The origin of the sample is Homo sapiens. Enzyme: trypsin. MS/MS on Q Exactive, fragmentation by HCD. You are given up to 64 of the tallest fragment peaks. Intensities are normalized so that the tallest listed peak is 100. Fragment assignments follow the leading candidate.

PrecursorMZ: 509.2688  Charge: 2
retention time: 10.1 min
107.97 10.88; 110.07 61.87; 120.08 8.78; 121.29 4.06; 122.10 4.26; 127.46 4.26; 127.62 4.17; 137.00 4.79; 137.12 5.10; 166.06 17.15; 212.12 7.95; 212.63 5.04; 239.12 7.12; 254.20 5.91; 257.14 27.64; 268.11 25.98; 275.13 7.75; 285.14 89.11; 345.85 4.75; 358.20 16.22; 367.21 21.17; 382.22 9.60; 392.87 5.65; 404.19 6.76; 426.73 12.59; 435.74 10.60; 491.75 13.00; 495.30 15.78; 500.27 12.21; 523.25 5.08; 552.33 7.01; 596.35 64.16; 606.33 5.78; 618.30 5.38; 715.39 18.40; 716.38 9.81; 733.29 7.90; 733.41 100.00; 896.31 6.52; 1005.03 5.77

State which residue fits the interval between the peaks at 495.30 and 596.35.
Observed 101.05, residue mass 101.05, matched to threonine (T).

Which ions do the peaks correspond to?
382.22 (y4), 495.30 (y5), 596.35 (y6), 733.41 (y7), 367.21 (y7²⁺), 435.74 (y8²⁺), 285.14 (b2), 523.25 (b4), 715.39 (y7-H2O), 716.38 (y7-NH3), 358.20 (y7-H2O²⁺), 426.73 (y8-H2O²⁺), 404.19 (b3-H2O), 257.14 (a2), 500.27 (p-H2O²⁺), 239.12 (int(HT)), 275.13 (int(HH)), 110.07 (immonium H), 120.08 (immonium F)

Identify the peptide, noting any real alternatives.
FHHTIGGSR(+6) (high)